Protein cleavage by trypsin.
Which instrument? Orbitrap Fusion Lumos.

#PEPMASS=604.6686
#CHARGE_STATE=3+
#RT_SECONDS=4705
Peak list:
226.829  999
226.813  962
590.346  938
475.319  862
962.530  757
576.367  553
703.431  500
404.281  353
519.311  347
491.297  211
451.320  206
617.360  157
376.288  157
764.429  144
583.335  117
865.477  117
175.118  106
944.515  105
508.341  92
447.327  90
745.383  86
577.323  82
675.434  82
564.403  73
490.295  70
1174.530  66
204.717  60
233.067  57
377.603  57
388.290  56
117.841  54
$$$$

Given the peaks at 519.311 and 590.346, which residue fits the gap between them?
That is a gap of 71.035, so it matches alanine (A) (residue mass 71.037).

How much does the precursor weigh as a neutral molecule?
The m/z less the proton mass (1.00728), all multiplied by 3, is 1810.984 Da.

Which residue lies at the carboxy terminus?
The residue is arginine (R).

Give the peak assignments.
m/z 175.118: y1
m/z 617.360: y5
m/z 764.429: y6
m/z 865.477: y7
m/z 962.530: y8
m/z 404.281: b1
m/z 519.311: b2
m/z 590.346: b3
m/z 703.431: b4
m/z 944.515: y8-H2O
m/z 376.288: a1
m/z 675.434: a4
m/z 583.335: parent-CH4SO+++

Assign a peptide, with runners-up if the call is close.
* (+304.21)-VDAIM(+15.99)PTFIETVR (confidence 0.99)

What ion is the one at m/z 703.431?
That peak, m/z 703.431, is b4: the first 4 residues (VDAI), charge 1+.

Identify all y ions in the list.
y1, y5, y6, y7 and y8.

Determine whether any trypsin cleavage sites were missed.
Missed cleavages: none.